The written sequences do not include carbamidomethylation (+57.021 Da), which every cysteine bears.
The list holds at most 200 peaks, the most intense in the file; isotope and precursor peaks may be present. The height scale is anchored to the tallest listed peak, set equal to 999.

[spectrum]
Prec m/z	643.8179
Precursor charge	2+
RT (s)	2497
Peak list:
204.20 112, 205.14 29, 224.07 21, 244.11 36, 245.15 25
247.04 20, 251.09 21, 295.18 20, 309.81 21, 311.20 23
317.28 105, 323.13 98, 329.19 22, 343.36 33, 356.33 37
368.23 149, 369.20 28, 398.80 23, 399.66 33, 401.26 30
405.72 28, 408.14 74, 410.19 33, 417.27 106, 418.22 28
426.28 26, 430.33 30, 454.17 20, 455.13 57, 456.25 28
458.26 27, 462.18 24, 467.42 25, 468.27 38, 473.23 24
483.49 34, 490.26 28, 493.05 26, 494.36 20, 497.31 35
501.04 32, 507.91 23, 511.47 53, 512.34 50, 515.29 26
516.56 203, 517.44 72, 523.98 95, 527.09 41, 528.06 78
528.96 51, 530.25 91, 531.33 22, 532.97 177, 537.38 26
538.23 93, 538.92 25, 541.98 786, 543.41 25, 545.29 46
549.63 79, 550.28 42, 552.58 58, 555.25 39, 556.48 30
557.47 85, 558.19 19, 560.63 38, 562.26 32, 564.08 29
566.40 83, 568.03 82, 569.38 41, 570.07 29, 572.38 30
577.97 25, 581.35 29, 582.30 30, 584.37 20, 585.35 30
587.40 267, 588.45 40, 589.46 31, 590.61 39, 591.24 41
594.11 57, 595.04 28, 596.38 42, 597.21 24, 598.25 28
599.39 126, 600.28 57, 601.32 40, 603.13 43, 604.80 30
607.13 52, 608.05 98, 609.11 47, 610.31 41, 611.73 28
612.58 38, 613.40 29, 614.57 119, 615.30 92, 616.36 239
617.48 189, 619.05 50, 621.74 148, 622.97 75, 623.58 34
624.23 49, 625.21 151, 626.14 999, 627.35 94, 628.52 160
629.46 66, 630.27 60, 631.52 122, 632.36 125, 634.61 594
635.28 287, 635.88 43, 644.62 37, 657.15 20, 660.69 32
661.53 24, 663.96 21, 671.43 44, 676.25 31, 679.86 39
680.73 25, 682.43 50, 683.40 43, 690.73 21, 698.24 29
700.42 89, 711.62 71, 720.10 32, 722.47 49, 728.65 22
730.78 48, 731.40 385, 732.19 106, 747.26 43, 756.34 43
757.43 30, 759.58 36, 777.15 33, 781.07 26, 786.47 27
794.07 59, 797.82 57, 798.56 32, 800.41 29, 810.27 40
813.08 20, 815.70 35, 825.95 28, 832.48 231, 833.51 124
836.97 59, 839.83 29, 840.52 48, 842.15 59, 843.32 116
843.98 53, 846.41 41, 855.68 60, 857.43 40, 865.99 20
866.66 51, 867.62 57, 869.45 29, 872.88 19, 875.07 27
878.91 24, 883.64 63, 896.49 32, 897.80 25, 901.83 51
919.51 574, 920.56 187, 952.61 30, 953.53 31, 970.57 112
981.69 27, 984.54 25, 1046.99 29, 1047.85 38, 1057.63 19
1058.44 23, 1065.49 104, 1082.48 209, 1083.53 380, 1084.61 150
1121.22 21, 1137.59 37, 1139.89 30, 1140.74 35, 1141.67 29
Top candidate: GFYSTDGELLGK
Match confidence: 0.99
PTMs: none
Formula: C58H87N13O20
Error: +1.7 ppm
Matched intensity: 35%
Bonds covered: 9 of 11
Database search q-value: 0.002
From protein: Leucine-binding protein domain-containing protein (ACA1_279470, L8H749)
Residues: 41-52
Precursor neutral mass: 1285.621 Da
Cleavage: one end was not made by the enzyme
Residues whose order the peaks leave open: G7-E8, G11-K12
Assignments:
- y10++, 541.98
- precursor-H2O++, 634.61
- y9+, 919.51
- y7+, 731.40
- b10+, 1083.53
- y6+, 616.36
- y8+, 832.48
- y10+, 1082.48
- y9+ 13C, 920.56
- y10-H2O++, 532.97
- b10+ 13C, 1084.61
- b3+, 368.23
- y6-NH3+, 599.39
- y8+ 13C, 833.51
- b9+, 970.57
- y2+, 204.20
- y3+, 317.28
- b10-H2O+ or y10-NH3+, 1065.49
- b5-H2O+, 538.23
- y11++, 615.30
- y6-NH3+ 13C, 600.28
- b8+, 857.43
- y4+, 430.33
- b3+ 13C, 369.20

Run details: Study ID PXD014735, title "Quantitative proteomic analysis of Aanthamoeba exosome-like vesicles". Sample source (organism): Acanthamoeba castellanii. EVs isolated from cell-free PYG culture medium by centrifugation and exosome isolation reagent; 10 µg protein reduced, alkylated, trypsin digested in solution, desalted; nanoLC-LTQ-Orbitrap, CID, label-free. Sample conditions: strain: ATCC 30010; material: extracellular vesicles from culture supernatant; medium: PYG medium (proteose peptone yeast extract glucose); extract: exosome-like vesicle protein, trypsin digest, desalted. Peptides were produced with trypsin as the protease. How were the spectra acquired? On LTQ Orbitrap, using CID. Fragment tolerance: 0.5 m/z.